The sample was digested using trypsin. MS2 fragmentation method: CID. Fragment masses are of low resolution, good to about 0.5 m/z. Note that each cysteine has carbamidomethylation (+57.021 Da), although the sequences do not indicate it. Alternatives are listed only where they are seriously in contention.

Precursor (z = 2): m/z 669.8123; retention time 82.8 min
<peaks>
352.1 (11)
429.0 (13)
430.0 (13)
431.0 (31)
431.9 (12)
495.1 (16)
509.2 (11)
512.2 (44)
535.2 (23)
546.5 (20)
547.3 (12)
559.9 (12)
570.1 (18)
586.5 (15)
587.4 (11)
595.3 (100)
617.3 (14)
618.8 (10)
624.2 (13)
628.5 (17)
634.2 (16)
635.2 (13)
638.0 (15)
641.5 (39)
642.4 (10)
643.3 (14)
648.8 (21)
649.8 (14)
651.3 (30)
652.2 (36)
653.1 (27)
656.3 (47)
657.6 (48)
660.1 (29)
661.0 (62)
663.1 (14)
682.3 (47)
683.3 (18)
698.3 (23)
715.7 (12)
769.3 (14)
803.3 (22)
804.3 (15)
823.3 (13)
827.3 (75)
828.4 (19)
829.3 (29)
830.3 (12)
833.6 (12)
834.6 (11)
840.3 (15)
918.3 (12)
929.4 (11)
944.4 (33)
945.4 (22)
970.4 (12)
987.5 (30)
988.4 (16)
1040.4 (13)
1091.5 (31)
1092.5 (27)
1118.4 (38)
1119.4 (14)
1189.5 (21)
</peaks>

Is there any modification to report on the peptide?
Negative.

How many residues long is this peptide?
Peptide length = 12 residues.

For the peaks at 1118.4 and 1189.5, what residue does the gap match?
The observed gap, 71.1, agrees with the residue mass of alanine (A), 71.0.

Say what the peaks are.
{"y3": 352.1, "y5": 570.1, "y6": 698.3, "y7": 827.3, "y9": 1040.4, "b5": 512.2, "b7": 769.3, "b8": 840.3, "b9": 987.5, "b10": 1118.4, "b11": 1189.5, "b6-NH3": 624.2, "b8-NH3": 823.3, "b9-NH3": 970.4, "precursor-H2O 2+": 661.0, "y7 13C": 828.4, "b9 13C": 988.4, "b10 13C": 1119.4}

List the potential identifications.
#1 NALNVEQAFMAM (prob. 0.99)